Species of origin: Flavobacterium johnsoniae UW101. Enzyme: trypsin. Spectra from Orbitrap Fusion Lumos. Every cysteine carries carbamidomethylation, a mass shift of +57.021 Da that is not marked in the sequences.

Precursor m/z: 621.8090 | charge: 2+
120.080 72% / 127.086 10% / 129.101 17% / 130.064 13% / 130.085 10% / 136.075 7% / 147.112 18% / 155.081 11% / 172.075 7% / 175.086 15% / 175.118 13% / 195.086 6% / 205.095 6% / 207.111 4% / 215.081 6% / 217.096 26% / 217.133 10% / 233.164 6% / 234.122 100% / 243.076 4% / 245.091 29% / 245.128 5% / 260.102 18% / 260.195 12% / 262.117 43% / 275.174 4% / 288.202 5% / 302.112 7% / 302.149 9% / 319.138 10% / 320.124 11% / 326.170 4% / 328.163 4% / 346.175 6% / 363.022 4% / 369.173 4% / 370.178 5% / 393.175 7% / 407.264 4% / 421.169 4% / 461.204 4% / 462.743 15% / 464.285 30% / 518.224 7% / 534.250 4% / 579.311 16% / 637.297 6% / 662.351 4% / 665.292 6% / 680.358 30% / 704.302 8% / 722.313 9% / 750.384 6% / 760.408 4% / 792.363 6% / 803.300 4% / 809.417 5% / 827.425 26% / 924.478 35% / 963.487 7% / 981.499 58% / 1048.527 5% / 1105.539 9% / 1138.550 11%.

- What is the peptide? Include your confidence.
  NFGPFTDGFIK [0.99]

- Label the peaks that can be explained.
  imm. F: 120.080
internal GP-CO: 127.086
y1-H2O: 129.101
y1-NH3: 130.085
y1: 147.112
internal GP: 155.081
internal FG: 205.095
internal PF-CO: 217.133
a2: 234.122
b2-NH3: 245.091
internal PF: 245.128
y2: 260.195
b2: 262.117
b3-NH3: 302.112
internal FGP: 302.149
b3: 319.138
internal DGF: 320.124
internal PFT-H2O: 328.163
internal PFT: 346.175
y3: 407.264
internal FTDG: 421.169
internal PFTD: 461.204
y8 2+: 462.743
y4: 464.285
internal PFTDG: 518.224
y5: 579.311
y6-H2O: 662.351
internal PFTDGF: 665.292
y6: 680.358
y7-H2O: 809.417
y7: 827.425
y8: 924.478
y9-H2O: 963.487
y9: 981.499